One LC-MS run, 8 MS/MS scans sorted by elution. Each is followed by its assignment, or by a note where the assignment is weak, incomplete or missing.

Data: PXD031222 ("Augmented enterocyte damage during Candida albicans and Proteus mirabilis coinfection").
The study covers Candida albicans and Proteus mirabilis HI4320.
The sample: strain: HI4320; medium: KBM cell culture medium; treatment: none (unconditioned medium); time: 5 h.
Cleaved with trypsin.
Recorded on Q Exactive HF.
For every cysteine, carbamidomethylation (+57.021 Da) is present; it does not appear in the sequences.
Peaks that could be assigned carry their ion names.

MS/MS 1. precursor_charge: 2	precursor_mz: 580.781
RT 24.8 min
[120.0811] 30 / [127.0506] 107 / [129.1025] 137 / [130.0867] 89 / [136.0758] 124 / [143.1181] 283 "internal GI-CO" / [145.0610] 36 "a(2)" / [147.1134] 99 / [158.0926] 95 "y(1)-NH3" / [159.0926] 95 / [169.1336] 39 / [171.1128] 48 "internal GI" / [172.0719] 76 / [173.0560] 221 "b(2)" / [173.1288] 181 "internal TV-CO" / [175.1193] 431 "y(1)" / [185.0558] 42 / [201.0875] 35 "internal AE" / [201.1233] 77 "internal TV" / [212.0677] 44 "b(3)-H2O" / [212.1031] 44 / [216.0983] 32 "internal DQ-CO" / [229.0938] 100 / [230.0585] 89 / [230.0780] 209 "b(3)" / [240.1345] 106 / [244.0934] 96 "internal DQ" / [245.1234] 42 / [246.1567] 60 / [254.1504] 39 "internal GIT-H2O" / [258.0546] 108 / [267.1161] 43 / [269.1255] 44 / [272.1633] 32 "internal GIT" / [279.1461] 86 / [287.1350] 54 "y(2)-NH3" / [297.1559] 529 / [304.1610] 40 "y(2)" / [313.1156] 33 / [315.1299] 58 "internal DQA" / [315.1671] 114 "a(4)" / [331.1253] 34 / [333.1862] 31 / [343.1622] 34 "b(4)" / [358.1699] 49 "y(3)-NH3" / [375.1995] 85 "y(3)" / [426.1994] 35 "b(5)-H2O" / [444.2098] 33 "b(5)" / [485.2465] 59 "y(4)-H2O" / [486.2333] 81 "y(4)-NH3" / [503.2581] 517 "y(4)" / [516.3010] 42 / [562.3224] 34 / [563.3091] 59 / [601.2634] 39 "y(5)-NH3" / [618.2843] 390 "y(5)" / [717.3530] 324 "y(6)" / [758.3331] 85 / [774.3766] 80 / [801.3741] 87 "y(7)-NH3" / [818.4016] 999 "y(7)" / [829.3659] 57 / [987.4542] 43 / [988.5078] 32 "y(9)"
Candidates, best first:
- GN(+0.98)GITVDQAER (high, 99%)
Calculated monoisotopic mass: 1159.5469 Da | Source protein: Glycine--tRNA ligase beta subunit (glyS, B4EZ95) | Precursor neutral mass: 1159.547 Da

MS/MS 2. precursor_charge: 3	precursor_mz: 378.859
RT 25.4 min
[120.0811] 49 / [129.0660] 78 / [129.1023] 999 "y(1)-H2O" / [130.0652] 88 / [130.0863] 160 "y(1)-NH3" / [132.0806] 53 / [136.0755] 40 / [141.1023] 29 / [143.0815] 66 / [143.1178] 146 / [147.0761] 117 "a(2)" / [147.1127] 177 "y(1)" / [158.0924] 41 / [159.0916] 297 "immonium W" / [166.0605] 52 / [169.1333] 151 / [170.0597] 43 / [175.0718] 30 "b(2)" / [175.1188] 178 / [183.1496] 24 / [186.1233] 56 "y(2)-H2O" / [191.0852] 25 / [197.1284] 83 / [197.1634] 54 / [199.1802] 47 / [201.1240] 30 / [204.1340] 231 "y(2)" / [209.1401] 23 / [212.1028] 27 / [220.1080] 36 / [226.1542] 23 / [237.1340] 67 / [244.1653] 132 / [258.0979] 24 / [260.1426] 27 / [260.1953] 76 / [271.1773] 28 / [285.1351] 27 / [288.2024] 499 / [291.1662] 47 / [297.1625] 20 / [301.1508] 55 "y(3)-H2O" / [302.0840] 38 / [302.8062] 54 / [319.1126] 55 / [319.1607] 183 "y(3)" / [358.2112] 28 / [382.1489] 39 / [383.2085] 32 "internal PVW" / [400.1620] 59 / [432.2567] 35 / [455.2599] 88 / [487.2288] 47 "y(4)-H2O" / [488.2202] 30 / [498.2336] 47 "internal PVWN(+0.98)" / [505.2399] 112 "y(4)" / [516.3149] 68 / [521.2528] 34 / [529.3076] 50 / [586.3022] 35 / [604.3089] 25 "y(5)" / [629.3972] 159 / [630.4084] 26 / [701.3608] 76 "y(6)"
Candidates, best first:
- SSMKPVWN(+0.98)GK (high, 99%)
Calculated monoisotopic mass: 1133.5539 Da | Source protein: Acetyltransferase component of pyruvate dehydrogenase complex (aceF, B4F0Y7) | Precursor neutral mass: 1133.555 Da

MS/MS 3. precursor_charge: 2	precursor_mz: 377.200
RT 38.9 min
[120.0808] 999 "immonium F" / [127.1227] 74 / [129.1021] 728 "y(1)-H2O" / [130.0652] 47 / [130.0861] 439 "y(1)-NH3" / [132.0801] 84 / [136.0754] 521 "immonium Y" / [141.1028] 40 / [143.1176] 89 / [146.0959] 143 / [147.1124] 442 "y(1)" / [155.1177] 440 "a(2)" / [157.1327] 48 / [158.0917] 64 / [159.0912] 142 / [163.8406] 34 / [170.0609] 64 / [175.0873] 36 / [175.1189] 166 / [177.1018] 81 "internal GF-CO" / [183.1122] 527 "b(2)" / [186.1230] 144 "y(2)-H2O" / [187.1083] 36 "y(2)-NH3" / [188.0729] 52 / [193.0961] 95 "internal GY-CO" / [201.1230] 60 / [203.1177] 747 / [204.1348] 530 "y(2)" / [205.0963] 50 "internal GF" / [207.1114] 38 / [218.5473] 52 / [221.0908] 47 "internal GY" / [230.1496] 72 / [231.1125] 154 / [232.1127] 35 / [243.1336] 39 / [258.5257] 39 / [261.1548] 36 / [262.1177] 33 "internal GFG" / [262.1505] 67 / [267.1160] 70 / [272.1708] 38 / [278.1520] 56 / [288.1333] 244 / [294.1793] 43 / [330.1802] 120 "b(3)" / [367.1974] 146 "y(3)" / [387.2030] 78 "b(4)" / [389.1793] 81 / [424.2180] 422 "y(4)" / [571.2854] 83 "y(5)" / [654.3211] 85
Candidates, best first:
- (+26.02)-VGFGYGK (fairly high, 85%)
- other (very low, 15%)
Calculated monoisotopic mass: 752.3857 Da | Source protein: Small ribosomal subunit protein uS5 (rpsE, B4F1K1) | Precursor neutral mass: 752.385 Da

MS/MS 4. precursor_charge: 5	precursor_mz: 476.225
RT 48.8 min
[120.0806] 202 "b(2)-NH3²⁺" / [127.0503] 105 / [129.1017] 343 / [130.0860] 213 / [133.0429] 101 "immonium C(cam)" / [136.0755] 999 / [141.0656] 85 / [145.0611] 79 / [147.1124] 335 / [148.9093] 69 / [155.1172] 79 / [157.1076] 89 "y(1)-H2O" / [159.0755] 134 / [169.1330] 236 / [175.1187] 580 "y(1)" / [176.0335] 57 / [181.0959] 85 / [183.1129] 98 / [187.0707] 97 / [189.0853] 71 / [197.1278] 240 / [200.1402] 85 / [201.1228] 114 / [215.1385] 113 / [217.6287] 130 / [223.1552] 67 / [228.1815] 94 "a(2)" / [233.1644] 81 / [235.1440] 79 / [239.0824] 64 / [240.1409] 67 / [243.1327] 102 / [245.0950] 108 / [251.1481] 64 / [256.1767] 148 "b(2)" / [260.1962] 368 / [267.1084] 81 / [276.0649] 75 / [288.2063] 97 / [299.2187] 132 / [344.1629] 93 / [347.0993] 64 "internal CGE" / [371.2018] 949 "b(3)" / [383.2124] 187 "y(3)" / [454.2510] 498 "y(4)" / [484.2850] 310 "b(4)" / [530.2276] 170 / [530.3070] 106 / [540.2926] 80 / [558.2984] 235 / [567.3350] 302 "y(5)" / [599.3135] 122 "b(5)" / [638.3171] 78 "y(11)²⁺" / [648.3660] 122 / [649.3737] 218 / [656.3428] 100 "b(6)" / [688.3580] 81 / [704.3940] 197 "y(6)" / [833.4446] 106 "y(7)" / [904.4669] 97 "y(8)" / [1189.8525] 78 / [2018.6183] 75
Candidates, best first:
- RVDLN(+0.98)GNDCGELEAEHIAHAR (fairly high, 90%)
Calculated monoisotopic mass: 2376.0877 Da | Source protein: RNA chaperone ProQ (proQ, B4ETI7) | Precursor neutral mass: 2376.089 Da

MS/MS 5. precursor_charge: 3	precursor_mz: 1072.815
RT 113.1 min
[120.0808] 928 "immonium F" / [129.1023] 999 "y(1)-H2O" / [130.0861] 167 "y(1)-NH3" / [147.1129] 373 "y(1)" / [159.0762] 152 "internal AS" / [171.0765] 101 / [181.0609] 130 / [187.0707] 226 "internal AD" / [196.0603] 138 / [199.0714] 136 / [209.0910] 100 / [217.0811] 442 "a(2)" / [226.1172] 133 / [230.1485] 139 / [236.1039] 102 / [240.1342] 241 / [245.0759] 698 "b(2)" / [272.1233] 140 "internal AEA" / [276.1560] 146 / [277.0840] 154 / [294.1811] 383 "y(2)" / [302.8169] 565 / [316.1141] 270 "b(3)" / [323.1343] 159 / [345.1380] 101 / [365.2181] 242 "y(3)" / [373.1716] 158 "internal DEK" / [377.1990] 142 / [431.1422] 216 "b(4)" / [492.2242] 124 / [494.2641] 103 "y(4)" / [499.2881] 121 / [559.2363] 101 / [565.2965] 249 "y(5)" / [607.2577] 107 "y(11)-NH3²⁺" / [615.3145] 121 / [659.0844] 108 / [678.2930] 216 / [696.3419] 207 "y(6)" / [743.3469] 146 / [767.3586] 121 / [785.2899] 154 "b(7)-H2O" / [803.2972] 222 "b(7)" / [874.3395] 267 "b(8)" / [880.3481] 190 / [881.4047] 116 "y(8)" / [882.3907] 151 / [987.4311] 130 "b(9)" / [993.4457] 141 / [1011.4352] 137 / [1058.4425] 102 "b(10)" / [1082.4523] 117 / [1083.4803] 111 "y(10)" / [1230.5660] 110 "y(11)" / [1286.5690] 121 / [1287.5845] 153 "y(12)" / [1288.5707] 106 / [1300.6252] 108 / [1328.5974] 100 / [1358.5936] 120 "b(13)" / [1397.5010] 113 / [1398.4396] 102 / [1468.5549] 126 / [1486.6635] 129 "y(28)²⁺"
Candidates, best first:
- DEADEKDAIASVNNKEEAGFSN(+0.98)NAMAEAFK (medium, 65%)
- DEADEKDAIASVNNKEEAGFSNN(+0.98)AMAEAFK (very low, 25%)
The fragments leave the site open.
Source protein: 30S ribosomal protein S1 (rpsA, B4ET27) | Precursor neutral mass: 3215.423 Da

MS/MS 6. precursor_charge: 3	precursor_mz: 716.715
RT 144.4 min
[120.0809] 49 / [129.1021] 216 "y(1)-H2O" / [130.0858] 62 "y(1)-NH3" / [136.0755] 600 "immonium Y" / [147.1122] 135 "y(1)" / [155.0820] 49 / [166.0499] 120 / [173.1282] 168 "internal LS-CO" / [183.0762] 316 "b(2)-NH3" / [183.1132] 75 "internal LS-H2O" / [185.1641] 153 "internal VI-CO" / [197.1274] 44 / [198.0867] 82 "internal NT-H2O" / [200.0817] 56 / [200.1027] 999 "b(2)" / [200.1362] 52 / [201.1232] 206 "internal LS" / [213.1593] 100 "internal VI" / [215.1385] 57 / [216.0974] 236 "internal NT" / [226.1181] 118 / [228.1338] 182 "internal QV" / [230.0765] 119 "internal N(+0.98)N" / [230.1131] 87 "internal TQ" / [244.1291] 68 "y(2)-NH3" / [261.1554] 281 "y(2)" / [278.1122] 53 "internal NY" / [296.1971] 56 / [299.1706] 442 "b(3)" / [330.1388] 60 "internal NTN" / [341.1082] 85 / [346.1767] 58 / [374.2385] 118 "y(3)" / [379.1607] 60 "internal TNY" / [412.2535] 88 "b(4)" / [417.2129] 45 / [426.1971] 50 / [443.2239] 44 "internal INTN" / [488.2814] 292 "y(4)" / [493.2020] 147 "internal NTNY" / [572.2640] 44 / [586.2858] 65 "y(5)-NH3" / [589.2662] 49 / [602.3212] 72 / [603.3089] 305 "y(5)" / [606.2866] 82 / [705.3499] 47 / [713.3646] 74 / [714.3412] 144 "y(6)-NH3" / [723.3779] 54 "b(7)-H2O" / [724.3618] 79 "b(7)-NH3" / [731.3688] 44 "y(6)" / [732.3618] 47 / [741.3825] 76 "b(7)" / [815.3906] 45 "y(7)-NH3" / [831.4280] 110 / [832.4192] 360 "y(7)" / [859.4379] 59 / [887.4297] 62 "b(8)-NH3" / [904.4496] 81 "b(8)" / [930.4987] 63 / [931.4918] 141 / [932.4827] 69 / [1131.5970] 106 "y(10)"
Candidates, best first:
- AQVINTNYLSLVTQN(+0.98)NLNK (fairly high, 95%)
Calculated monoisotopic mass: 2147.1222 Da | Precursor neutral mass: 2147.123 Da

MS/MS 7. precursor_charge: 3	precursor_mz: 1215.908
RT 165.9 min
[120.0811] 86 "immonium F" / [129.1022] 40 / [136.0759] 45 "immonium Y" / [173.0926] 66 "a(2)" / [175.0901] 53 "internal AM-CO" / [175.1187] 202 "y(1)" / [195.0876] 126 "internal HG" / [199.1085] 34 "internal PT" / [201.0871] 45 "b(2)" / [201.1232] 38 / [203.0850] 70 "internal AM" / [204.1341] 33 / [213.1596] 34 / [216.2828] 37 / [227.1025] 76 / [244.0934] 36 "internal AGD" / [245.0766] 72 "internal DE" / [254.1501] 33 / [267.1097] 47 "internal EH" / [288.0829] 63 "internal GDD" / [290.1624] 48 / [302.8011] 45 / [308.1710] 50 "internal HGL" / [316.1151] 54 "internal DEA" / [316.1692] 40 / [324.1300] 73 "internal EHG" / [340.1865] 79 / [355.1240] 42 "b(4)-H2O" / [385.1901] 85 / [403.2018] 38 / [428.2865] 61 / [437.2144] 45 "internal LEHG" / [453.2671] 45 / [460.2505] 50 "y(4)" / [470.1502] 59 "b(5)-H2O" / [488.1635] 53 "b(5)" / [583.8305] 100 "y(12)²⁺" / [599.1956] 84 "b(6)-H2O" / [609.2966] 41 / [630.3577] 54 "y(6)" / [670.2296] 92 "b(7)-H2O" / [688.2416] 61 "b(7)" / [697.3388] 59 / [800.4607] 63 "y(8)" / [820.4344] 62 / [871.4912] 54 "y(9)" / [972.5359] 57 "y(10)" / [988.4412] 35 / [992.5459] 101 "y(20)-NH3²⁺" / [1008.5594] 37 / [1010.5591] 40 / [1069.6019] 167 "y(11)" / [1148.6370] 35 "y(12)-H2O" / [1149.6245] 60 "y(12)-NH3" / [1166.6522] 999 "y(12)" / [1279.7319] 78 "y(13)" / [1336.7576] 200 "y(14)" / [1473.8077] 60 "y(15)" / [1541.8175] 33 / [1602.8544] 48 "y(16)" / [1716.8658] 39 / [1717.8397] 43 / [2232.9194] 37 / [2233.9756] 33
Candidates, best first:
- EAGDDEAMFFDHDYITALEHGLPPTAGLGIGIDR picked at isotope +2 (fairly high, 90%)
Calculated monoisotopic mass: 3642.6937 Da | Source protein: Lysine--tRNA ligase (lysS, B4F0M6) | Precursor neutral mass: 3644.702 Da (M+2 peak)

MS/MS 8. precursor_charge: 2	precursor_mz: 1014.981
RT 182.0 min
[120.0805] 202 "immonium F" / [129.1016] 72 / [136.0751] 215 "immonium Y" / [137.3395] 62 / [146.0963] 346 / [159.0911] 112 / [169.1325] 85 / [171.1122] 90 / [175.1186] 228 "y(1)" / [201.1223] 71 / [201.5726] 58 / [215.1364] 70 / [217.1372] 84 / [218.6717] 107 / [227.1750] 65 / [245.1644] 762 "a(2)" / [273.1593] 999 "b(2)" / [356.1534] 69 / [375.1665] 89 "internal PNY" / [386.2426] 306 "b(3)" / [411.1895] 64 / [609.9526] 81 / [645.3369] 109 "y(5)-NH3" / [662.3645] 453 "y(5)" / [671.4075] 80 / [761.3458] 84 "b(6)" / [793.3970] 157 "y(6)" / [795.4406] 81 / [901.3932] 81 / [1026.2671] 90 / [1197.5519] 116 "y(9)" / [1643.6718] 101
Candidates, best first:
- (+26.02)-VFIMDEAEQFMPNYLR (low, 40%)
- other (low, 60%)
Precursor neutral mass: 2027.947 Da